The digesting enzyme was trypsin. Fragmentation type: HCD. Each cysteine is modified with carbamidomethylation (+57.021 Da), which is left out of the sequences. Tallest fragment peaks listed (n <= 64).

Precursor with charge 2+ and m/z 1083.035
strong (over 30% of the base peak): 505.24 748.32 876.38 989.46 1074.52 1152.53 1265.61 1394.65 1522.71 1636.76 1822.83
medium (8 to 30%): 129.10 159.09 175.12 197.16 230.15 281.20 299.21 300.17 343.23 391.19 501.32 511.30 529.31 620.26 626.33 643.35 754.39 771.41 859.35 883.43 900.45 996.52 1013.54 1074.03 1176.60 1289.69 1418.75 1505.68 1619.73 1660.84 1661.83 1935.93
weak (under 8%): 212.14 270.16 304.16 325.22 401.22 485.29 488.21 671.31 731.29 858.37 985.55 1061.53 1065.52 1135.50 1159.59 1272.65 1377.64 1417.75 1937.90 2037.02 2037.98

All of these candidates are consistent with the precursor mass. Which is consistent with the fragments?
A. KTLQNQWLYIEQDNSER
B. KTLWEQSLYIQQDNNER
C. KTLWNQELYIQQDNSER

Candidate C: KTLWNQELYIQQDNSER. Matched b and y ions by option: 12 for A, 8 for B and 25 for C.

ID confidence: almost certain
Identified fragments: 159.09 Imm-W | 175.12 y1 | 212.14 b2-H2O | 230.15 b2 | 300.17 LW internal | 304.16 y2 | 325.22 b3-H2O | 343.23 b3 | 391.19 y3 | 401.22 TLW internal | 488.21 y4-NH3 | 501.32 a4 | 505.24 y4 | 511.30 b4-H2O | 529.31 b4 | 620.26 y5 | 626.33 b5-NH3 | 643.35 b5 | 731.29 y6-NH3 | 748.32 y6 | 754.39 b6-NH3 | 771.41 b6 | 858.37 y7-H2O | 859.35 y7-NH3 | 876.38 y7 | 883.43 b7-NH3 | 900.45 b7 | 985.55 a8 | 989.46 y8 | 1013.54 b8 | 1074.03 prec-H2O++ | 1074.52 prec-NH3++ | 1135.50 y9-NH3 | 1152.53 y9 | 1176.60 b9 | 1265.61 y10 | 1289.69 b10 | 1394.65 y11 | 1417.75 b11 | 1418.75 b11 isotope | 1505.68 y12-NH3 | 1522.71 y12 | 1619.73 y13-NH3 | 1636.76 y13 | 1660.84 b13 | 1661.83 b13 isotope | 1822.83 y14